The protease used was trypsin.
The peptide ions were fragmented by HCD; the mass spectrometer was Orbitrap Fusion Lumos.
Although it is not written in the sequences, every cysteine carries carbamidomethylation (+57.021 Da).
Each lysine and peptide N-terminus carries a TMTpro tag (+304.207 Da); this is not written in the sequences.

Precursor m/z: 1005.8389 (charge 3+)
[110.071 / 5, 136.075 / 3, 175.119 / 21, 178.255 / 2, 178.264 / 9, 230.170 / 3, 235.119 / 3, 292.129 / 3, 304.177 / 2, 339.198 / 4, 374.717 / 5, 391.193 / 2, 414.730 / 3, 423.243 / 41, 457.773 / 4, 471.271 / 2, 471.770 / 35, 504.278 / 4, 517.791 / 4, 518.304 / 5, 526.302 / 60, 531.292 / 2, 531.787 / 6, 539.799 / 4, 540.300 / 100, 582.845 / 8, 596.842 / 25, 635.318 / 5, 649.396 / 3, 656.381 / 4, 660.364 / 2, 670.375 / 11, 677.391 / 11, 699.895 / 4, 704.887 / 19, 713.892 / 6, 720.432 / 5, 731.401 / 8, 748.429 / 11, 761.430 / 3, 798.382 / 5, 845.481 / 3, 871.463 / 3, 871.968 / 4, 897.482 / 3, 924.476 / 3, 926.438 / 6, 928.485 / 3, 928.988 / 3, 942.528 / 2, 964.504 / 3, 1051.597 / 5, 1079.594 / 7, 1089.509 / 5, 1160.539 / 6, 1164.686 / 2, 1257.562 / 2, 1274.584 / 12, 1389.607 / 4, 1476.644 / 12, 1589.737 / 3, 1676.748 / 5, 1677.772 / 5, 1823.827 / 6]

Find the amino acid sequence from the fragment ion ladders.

The precursor ion at m/z 1005.8389 carries charge 3+, so its neutral mass is 3014.495 Da.

y fragments, read from the C-terminus, starting with one water and one proton (19.018):
y1 175.119: +156.101 = R
y3 391.193: +216.074 = a gap, perhaps D + T, or E + S
y4 504.278: +113.085 = L/I
y5 635.318: +131.040 = M
y6 798.382: +163.064 = Y
y7 926.438: +128.056 = Q
y8 1089.509: +163.071 = Y
y9 1160.539: +71.030 = A
y10 1274.584: +114.045 = N
y11 1389.607: +115.023 = D
y12 1476.644: +87.037 = S
y13 1589.737: +113.093 = L/I
y15 1823.827: +234.090 = a gap, perhaps A + Y, or F + S
Remainder from the last y ion to MH+: 1191.68 = a stretch of undetermined residues

b series, read from the N-terminus, starting from a proton (1.007):
b 677.391: +676.384 = maybe W + W, after taking off the terminal +304.21
b 748.429: +71.038 = A
b 845.481: +97.052 = P
b 942.528: +97.047 = P
b 1079.594: +137.066 = H

Between the cleavages of b 1079.594 and y 1823.827, by the precursor mass: 113.09 = L/I

What the steps support is [676.384]APPHL[234.090]LSDNAYQYML[216.074]R; they leave the rest open. Mass does not tell L from I, so L stands for either.

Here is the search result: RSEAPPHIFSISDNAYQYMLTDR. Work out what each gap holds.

676.384 Da is (tmtpro)-RSE, whose residues add up to 676.383.
234.090 Da is FS, whose residues add up to 234.100.
216.074 Da is TD, whose residues add up to 216.075.
The peptide's calculated mass is 3014.488 Da.

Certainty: 99%
Fragment annotation: y1 +R (175.119), y3 +TD (391.193), y4 +L (504.278), y5 +M (635.318), y6 +Y (798.382), y7 +Q (926.438), y8 +Y (1089.509), y9 +A (1160.539), y10 +N (1274.584), y11 +D (1389.607), y12 +S (1476.644), y13 +I (1589.737), y14 +S (1676.748), y15 +F (1823.827), b3 +RSE (677.391), b3^2+ (339.198), b4 +A (748.429), b4^2+ (374.717), b5 +P (845.481), b5^2+ (423.243), b6 +P (942.528), b6^2+ (471.770), b7 +H (1079.594), b7^2+ (540.300), b8^2+ +I (596.842), b9^2+ +F (670.375), b10^2+ +S (713.892), b13^2+ +ISD (871.463), b14^2+ +N (928.485), y10-17 (1257.562), b3-17 (660.364), b4-17 (731.401), b5-17^2+ (414.730), b7-18^2+ (531.292), b7-17^2+ (531.787), b10-18^2+ (704.887), b11-18^2+ (761.430), a3 (649.396), a4 (720.432), a7 (1051.597), internal PH (235.119), internal YQ (292.129), H immonium (110.071), Y immonium (136.075), b13^2+ isotope (871.968), b14^2+ isotope (928.988)